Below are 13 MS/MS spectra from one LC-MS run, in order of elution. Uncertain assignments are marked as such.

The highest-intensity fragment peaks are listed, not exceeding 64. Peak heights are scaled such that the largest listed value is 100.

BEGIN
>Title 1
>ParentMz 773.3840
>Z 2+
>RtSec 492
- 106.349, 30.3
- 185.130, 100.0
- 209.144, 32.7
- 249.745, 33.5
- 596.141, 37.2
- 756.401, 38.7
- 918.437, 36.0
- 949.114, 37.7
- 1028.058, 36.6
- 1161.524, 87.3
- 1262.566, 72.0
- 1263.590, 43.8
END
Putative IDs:
1) IAVTGGENNENTQAK (fairly confident, 90%)
Molecular formula: C62H104N20O26
Calculated mass: 1544.7431 Da
Precursor neutral mass: 1544.753 Da
What each peak is:
- 185.130: b2
- 918.437: y8
- 1161.524: y11
- 1262.566: y12

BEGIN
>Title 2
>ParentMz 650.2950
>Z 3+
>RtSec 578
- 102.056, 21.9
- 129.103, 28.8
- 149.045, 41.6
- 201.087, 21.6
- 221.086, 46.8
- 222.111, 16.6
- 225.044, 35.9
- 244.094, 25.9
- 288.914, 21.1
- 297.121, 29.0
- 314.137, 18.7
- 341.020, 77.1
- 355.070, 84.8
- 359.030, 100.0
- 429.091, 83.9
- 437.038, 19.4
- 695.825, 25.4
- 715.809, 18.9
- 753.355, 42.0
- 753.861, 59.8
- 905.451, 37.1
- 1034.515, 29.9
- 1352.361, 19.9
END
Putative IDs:
1) ENAEPTDSAEATEAEEKK (tentative, 60%)
Precursor neutral mass: 1947.863 Da
What each peak is:
- 102.056: a1
- 129.103: y1-H2O
- 244.094: b2
- 297.121: b3-H2O
- 314.137: internal PTD
- 695.825: y13-H2O 2+
- 753.355: y14 2+
- 753.861: y14 2+ isotope
- 905.451: y8
- 1034.515: y9

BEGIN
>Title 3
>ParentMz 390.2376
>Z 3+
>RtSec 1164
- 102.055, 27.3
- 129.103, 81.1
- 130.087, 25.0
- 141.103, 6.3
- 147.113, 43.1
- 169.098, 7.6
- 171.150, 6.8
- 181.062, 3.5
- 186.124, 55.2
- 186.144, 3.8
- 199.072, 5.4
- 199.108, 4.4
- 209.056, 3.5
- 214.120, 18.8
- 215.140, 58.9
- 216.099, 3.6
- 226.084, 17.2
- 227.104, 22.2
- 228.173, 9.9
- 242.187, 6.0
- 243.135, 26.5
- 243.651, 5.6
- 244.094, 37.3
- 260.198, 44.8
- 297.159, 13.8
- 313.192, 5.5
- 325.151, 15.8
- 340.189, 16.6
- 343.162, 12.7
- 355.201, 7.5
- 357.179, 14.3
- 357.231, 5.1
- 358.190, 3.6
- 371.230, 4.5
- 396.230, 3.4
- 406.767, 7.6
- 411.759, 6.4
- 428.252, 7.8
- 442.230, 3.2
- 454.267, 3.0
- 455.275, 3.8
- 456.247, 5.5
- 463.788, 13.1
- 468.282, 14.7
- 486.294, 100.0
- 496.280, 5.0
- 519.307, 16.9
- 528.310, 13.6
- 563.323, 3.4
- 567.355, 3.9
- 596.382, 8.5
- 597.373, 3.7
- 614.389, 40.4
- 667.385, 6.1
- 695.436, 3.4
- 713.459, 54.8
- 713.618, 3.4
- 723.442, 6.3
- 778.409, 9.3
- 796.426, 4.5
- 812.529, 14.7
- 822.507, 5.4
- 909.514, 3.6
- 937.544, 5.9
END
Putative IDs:
1) LENVVKPEIK (confident, 99%)
Molecular formula: C53H93N13O16
Calculated mass: 1167.6863 Da
Precursor neutral mass: 1167.691 Da
What each peak is:
- 102.055: imm E
- 129.103: y1-H2O
- 130.087: y1-NH3
- 147.113: y1
- 186.124: internal NV-CO
- 199.108: internal PE-CO
- 214.120: internal NV
- 215.140: a2
- 216.099: internal EN-CO
- 226.084: internal EN-H2O
- 227.104: internal PE
- 228.173: internal VK
- 242.187: y2-H2O
- 243.135: b2
- 243.651: y4 2+
- 244.094: internal EN
- 260.198: y2
- 325.151: internal ENV-H2O
- 340.189: internal PEI
- 343.162: internal ENV
- 355.201: internal KPE
- 357.179: b3
- 357.231: y6 2+
- 371.230: y3-H2O
- 406.767: y7 2+
- 428.252: a4
- 442.230: internal ENVV
- 454.267: internal VKPE
- 455.275: y8-NH3 2+
- 456.247: b4
- 463.788: y8 2+
- 468.282: y4-H2O
- 486.294: y4
- 519.307: y9-H2O 2+
- 528.310: y9 2+
- 596.382: y5-H2O
- 614.389: y5
- 713.459: y6
- 812.529: y7
- 909.514: b8

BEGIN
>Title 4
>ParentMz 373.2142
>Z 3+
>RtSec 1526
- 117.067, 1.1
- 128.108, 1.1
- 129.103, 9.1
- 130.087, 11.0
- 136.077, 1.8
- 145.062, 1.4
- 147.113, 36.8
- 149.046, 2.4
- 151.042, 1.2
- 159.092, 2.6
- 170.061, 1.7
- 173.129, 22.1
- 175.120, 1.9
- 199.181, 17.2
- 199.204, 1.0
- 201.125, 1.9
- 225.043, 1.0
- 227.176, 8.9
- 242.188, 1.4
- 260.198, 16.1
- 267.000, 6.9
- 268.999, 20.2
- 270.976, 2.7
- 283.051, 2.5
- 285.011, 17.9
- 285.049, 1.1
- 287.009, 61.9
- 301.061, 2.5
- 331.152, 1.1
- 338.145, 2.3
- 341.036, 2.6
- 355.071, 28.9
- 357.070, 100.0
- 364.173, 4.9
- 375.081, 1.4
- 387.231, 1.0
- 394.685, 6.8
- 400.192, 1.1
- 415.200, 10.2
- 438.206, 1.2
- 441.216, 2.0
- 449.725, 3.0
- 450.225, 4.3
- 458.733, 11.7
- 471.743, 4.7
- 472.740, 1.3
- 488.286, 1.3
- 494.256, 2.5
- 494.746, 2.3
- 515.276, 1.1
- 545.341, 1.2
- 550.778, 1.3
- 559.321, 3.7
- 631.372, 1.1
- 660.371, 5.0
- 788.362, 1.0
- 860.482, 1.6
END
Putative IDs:
1) GSLSIDEIRK (fairly confident, 90%)
Molecular formula: C47H84N14O17
Calculated mass: 1116.6139 Da
Precursor neutral mass: 1116.621 Da
What each peak is:
- 117.067: a2
- 129.103: y1-H2O
- 130.087: y1-NH3
- 145.062: b2
- 147.113: y1
- 387.231: y6 2+
- 545.341: y4
- 660.371: y5
- 860.482: y7

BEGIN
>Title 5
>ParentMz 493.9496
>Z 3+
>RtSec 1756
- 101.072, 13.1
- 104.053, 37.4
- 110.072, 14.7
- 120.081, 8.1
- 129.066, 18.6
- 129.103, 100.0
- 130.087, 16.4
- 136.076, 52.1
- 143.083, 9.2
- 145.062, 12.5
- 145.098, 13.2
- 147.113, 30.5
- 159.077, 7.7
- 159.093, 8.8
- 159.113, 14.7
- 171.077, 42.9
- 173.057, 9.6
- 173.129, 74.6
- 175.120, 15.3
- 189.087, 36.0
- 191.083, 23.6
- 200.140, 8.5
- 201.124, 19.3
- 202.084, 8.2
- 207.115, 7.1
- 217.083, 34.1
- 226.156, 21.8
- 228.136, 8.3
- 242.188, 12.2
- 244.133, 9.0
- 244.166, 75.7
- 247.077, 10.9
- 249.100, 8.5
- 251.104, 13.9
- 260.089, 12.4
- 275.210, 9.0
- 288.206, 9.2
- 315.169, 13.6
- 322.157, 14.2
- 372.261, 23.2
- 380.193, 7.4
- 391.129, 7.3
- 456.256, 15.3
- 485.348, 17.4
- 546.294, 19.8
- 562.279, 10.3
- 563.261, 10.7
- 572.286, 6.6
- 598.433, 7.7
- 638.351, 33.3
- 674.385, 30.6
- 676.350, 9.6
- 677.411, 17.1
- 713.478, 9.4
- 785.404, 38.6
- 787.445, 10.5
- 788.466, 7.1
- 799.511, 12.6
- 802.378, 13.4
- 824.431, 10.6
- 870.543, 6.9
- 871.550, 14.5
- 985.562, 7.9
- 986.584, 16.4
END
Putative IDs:
1) QHSINLIKEELR (fairly confident, 90%)
Molecular formula: C64H110N20O20
Calculated mass: 1478.8205 Da
Precursor neutral mass: 1478.827 Da
What each peak is:
- 101.072: a1
- 110.072: imm H
- 175.120: y1
- 249.100: b2-NH3
- 288.206: y2
- 546.294: y4
- 562.279: b5-H2O
- 563.261: b5-NH3
- 674.385: y5
- 676.350: b6-NH3

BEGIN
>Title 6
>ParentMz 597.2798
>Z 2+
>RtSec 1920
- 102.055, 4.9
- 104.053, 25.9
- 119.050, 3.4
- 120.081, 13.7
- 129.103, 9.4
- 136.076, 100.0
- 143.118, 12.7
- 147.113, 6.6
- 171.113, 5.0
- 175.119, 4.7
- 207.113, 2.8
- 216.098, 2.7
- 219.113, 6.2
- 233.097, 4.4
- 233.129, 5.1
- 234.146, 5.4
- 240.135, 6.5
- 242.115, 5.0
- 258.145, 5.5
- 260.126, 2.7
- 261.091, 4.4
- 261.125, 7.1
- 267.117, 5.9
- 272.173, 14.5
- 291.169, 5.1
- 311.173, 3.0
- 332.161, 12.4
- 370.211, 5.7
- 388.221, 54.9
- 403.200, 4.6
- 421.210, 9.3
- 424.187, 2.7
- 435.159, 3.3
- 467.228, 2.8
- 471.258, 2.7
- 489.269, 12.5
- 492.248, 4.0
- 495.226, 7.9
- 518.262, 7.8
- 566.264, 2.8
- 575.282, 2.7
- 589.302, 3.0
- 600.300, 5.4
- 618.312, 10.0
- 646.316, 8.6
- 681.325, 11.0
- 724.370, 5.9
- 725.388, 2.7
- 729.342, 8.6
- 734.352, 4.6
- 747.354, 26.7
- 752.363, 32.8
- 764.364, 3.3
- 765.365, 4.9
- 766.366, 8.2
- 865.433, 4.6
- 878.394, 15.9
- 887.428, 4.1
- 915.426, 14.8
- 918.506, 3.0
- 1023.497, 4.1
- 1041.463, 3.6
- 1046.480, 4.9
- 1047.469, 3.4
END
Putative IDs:
1) FGDDIAEAAER (fairly confident, 90%)
Molecular formula: C50H76N14O20
Calculated mass: 1192.5360 Da
Precursor neutral mass: 1192.545 Da
What each peak is:
- 102.055: imm E
- 120.081: imm F
- 175.119: y1
- 435.159: b4
- 495.226: y9 2+
- 575.282: y5
- 646.316: y6
- 1046.480: y10
Likely co-fragmented peptide: KEYPYAYMEETPGSK, charge 3, m/z 598.28; its peaks: y1 147.113, y2 234.146, b2 258.145, y3 291.169, y4 388.221, b3 421.210, y5 489.269, b4 518.262, y6 618.312, b5 681.325, y7 747.354, b6 752.363, y8 878.394, b7 915.426, y9 1041.463

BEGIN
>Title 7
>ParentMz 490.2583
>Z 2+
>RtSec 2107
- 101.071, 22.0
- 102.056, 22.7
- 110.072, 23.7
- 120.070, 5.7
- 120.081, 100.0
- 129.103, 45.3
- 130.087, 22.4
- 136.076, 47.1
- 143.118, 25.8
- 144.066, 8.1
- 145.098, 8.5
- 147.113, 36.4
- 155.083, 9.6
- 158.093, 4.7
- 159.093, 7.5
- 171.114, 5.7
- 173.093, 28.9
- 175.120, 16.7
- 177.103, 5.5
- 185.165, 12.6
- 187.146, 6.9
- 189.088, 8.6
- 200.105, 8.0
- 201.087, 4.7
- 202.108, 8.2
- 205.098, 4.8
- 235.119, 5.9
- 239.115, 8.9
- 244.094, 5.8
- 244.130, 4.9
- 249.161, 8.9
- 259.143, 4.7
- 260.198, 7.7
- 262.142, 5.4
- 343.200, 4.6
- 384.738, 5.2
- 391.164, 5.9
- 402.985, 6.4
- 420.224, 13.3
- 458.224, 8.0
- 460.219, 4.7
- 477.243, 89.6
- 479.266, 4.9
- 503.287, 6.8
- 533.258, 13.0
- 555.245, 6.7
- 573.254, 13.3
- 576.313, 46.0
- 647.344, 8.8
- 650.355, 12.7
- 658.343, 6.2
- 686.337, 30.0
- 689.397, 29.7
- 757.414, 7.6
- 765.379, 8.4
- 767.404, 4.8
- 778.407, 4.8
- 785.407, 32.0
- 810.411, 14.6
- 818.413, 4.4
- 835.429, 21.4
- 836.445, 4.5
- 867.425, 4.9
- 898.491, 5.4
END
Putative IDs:
1) LTDFENLK (leaning, 75%)
Precursor neutral mass: 978.502 Da
What each peak is:
- 102.056: imm E
- 120.081: imm F
- 129.103: y1-H2O
- 130.087: y1-NH3
- 147.113: y1
- 187.146: a2
- 260.198: y2
- 391.164: internal FEN
- 477.243: b4
- 503.287: y4
- 650.355: y5
- 765.379: y6

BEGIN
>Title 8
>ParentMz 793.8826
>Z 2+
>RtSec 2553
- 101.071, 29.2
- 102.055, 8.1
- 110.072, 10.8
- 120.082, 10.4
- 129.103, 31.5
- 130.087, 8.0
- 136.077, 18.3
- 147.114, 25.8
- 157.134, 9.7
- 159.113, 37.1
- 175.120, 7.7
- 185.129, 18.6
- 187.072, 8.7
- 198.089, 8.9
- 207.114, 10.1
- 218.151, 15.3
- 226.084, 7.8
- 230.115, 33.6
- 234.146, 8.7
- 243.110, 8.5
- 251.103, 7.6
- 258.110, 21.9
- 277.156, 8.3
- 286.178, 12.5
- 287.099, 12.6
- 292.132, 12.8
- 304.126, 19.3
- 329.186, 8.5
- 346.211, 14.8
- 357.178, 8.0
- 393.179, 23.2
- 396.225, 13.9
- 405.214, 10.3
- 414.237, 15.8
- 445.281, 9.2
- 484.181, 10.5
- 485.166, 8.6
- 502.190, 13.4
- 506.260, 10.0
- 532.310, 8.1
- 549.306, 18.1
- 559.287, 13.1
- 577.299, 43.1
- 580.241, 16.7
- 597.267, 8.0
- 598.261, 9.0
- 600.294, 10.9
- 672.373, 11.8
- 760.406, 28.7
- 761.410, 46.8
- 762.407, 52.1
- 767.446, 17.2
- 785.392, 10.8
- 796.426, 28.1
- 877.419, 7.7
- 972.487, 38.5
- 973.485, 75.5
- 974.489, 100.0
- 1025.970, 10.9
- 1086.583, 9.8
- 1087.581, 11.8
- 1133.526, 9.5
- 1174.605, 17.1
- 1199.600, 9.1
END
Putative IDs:
1) DGNQSLPDPMSVAQK (confident, 98%)
Molecular formula: C65H107N19O25S
Calculated mass: 1585.7406 Da
Precursor neutral mass: 1585.751 Da
What each peak is:
- 101.071: imm Q
- 129.103: y1-H2O
- 130.087: y1-NH3
- 147.114: y1
- 287.099: b3
- 329.186: y3-NH3
- 346.211: y3
- 445.281: y4
- 484.181: b5-H2O
- 485.166: b5-NH3
- 502.190: b5
- 532.310: y5
- 597.267: b6-H2O
- 760.406: y7
- 972.487: y9

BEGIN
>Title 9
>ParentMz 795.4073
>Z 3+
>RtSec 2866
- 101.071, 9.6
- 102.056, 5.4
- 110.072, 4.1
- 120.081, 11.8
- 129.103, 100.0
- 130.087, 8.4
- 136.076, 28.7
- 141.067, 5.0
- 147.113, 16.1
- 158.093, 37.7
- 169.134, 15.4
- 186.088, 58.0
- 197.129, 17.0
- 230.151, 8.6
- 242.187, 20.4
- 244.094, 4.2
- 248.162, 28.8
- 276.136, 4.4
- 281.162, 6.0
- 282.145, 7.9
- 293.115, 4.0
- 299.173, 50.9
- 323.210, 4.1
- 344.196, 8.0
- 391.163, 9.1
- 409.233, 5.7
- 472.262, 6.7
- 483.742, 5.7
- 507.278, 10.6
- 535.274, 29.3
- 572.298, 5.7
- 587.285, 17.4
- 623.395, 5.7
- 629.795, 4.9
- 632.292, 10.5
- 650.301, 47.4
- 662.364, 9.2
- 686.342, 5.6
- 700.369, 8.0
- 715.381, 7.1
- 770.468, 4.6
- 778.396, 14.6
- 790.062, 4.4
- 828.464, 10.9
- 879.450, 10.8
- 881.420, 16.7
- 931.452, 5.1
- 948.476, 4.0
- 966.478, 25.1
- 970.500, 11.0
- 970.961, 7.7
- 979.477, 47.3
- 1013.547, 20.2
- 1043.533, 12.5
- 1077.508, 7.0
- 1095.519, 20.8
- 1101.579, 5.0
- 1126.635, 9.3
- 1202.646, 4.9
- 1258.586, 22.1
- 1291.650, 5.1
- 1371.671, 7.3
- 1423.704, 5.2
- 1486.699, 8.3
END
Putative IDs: no peptide assigned
Precursor neutral mass: 2383.200 Da

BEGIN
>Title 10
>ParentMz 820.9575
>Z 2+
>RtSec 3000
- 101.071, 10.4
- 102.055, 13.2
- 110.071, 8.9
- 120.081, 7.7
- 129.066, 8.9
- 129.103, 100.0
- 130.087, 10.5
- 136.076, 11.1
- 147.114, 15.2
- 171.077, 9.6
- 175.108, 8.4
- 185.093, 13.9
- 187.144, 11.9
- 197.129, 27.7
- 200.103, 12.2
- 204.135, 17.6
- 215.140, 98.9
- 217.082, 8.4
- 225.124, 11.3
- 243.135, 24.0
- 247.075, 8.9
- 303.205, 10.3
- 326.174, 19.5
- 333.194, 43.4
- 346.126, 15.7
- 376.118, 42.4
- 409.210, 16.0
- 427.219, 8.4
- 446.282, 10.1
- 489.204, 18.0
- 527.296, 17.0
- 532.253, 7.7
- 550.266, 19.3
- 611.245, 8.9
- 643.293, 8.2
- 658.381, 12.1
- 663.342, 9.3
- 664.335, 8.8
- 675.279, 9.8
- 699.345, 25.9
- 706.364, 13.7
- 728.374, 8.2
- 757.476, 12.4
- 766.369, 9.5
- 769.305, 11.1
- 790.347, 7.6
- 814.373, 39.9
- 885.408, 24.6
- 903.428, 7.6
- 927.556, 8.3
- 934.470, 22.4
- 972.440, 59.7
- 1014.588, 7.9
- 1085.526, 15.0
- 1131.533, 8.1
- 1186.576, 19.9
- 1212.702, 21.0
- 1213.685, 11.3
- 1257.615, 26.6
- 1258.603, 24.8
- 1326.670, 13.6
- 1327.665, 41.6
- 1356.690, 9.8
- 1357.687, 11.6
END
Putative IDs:
1) ISNNPTSGIVGLANVGK (fairly confident, 90%)
Molecular formula: C70H121N21O24
Calculated mass: 1639.8893 Da
Precursor neutral mass: 1639.900 Da
What each peak is:
- 129.103: y1-H2O
- 130.087: y1-NH3
- 147.114: y1
- 204.135: y2
- 303.205: y3
- 658.381: y7
- 927.556: y10
- 1014.588: y11
- 1212.702: y13

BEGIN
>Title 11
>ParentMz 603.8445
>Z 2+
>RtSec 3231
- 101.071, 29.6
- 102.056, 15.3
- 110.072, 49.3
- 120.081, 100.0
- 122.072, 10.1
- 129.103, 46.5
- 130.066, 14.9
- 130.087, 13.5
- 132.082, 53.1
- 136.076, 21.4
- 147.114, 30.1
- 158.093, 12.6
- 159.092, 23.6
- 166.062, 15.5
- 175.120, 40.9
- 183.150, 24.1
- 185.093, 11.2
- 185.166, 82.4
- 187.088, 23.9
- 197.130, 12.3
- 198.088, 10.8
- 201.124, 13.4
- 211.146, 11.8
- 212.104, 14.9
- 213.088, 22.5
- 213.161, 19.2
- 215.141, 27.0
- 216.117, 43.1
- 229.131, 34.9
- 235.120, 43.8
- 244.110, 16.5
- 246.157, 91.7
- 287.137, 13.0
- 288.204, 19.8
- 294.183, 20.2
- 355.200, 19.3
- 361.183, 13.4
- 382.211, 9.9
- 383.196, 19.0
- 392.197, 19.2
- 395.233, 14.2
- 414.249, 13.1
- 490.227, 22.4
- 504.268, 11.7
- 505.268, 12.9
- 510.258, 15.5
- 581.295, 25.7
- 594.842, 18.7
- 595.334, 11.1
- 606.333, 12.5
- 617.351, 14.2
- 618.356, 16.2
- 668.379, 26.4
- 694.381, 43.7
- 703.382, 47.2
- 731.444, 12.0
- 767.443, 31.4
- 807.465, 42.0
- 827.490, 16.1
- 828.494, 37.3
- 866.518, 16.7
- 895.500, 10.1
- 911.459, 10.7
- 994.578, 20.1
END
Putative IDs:
1) QSAIILADTFK (confident, 99%)
Molecular formula: C55H91N13O17
Calculated mass: 1205.6656 Da
Precursor neutral mass: 1205.674 Da
What each peak is:
- 101.071: a1
- 120.081: imm F
- 129.103: y1-H2O
- 130.087: y1-NH3
- 147.114: y1
- 198.088: b2-H2O
- 287.137: b3
- 294.183: y2
- 382.211: b4-H2O
- 383.196: b4-NH3
- 395.233: y3
- 510.258: y4
- 581.295: y5
- 594.842: precursor-H2O 2+
- 595.334: precursor-NH3 2+
- 694.381: y6
- 807.465: y7
- 895.500: b9-H2O

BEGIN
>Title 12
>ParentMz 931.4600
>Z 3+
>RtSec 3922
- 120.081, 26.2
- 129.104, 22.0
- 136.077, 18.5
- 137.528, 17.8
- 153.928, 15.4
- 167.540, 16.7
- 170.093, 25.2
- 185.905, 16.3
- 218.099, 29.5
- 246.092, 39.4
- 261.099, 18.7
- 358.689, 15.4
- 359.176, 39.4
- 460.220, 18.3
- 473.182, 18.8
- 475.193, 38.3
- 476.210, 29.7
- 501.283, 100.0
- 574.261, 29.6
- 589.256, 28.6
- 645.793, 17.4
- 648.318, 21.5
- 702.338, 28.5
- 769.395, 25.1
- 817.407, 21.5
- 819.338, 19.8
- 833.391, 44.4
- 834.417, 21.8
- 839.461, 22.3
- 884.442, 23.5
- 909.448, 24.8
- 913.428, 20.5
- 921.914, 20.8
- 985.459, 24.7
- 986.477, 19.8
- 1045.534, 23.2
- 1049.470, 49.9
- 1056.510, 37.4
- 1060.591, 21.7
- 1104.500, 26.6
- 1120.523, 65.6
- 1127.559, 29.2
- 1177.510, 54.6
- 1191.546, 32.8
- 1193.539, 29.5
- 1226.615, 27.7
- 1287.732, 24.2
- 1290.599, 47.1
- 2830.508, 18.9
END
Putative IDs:
1) NMITGAAQM[+15.9949]DGAIIVVAATDGQM[+15.9949]PQTR (fairly confident, 90%)
Molecular formula: C114H194N34O41S3
Calculated mass: 2791.3303 Da
Precursor neutral mass: 2791.358 Da
What each peak is:
- 218.099: a2
- 246.092: b2
- 359.176: b3
- 460.220: b4
- 501.283: y4
- 648.318: y5
- 769.395: y7-CH4SO
- 833.391: y7
- 1049.470: y9
- 1056.510: y10-CH4SO
- 1120.523: y10
- 1177.510: b12
- 1191.546: y11
- 1226.615: y12-CH4SO
- 1290.599: b13

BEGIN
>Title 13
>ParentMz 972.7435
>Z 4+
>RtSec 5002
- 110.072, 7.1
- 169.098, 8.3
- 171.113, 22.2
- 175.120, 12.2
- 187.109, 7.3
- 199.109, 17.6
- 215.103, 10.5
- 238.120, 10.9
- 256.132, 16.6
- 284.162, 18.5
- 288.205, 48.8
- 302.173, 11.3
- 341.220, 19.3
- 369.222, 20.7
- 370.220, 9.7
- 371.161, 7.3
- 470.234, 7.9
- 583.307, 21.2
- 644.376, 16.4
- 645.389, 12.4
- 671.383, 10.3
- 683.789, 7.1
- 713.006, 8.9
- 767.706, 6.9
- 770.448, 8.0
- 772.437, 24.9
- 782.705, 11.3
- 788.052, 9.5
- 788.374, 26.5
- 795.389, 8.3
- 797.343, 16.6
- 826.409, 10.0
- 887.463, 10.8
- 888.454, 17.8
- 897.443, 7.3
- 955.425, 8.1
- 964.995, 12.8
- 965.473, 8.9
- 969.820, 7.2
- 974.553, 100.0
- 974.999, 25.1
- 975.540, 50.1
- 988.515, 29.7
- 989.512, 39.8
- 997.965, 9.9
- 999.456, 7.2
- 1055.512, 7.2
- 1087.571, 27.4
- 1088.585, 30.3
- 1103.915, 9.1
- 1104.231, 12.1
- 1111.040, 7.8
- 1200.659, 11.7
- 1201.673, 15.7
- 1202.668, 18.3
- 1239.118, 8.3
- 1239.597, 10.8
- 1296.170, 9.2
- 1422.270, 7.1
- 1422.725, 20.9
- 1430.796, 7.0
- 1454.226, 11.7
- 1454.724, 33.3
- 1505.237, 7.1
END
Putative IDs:
1) VDPTGISTIVPM[+15.9949]ASHVDQTEHDLDILVTDQGLADLR (fairly confident, 90%)
Molecular formula: C166H271N45O60S
Calculated mass: 3886.9259 Da
Precursor neutral mass: 3886.945 Da
What each peak is:
- 110.072: imm H
- 175.120: y1
- 187.109: a2
- 215.103: b2
- 238.120: internal PTG-H2O
- 256.132: internal PTG
- 284.162: a3
- 288.205: y2
- 302.173: internal IST
- 371.161: internal DPTG
- 470.234: b5
- 583.307: b6
- 644.376: y6
- 772.437: y7
- 887.463: y8
- 988.515: y9
- 1087.571: y10
- 1200.659: y11
- 1201.673: y11 isotope
- 1202.668: y11 2nd isotope

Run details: Sample species: Saccharomyces cerevisiae. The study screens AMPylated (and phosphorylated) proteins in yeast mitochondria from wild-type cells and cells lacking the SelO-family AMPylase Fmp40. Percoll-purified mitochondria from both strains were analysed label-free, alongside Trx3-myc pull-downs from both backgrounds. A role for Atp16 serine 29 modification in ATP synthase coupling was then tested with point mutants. Conditions of this sample: material: mitochondria; genotype: wild type; method: Orbitrap Exploris 480, DDA positive mode. Proteolytic enzyme: trypsin. The fragmentation method was HCD.